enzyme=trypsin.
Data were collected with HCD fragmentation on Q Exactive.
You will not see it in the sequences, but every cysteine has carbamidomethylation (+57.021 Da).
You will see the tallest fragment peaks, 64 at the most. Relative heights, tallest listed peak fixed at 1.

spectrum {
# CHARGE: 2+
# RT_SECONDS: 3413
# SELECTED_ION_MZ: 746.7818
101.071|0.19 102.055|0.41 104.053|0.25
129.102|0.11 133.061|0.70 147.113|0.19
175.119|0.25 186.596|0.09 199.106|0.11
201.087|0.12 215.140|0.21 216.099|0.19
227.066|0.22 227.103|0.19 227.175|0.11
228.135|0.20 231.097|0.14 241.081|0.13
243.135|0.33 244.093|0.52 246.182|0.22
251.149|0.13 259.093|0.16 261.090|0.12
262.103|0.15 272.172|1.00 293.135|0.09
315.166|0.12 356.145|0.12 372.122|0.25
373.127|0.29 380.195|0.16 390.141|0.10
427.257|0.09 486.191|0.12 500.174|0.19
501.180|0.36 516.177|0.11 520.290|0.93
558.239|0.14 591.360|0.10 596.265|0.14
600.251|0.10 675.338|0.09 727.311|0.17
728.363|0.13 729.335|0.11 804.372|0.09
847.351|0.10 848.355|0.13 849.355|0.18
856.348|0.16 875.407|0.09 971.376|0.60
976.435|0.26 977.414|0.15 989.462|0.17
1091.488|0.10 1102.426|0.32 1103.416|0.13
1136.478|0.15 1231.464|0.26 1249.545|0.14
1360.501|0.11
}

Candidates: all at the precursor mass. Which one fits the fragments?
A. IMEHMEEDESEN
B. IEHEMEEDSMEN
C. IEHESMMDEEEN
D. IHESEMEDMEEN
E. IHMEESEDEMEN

D; IHESEMEDMEEN. b and y ions matched to peaks: 4 for A, 6 for B, 9 for C, 12 for D and 9 for E.

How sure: secure
Peak identities:
133.061,y1
971.376,b8
244.093,y2-H2O
102.055,E immonium
1102.426,b9
1231.464,b10
104.053,M immonium
727.311,b6
856.348,b7
380.195,b3
262.103,y2
596.265,b5
251.149,b2
486.191,b8++
1360.501,b11